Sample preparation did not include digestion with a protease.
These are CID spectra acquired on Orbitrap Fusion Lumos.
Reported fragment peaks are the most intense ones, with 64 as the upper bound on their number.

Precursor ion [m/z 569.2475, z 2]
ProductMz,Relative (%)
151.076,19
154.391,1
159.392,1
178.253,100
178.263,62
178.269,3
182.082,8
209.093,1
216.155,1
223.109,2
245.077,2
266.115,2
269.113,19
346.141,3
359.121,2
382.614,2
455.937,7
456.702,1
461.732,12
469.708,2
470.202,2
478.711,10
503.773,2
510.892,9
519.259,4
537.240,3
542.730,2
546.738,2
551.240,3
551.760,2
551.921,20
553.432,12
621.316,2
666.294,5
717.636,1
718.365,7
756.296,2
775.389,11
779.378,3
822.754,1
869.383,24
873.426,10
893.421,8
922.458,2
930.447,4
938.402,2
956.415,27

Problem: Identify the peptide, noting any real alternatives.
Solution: {"DENLM[+15.9949]HISY": "almost certain"}

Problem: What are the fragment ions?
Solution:
- 182.082: y1+
- 245.077: b2+
- 269.113: y2+
- 359.121: b3+
- 469.708: b8-H2O++
- 470.202: b8-NH3++
- 478.711: b8++
- 519.259: y4+
- 666.294: y5+
- 756.296: b6+
- 779.378: y6+
- 869.383: b7+
- 893.421: y7+
- 938.402: b8-H2O+
- 956.415: b8+

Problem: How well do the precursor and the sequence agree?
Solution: The computed m/z is 569.2477; the error is therefore -0.3 ppm.

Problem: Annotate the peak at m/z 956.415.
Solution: m/z 956.415, ion b8+, the first 8 residues (DENLMHIS), charge 1+.

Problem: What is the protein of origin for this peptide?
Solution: Argininosuccinate synthase (ASS1, P00966), residues 182 to 190.

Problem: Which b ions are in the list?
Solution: b2, b3, b6, b7 and b8.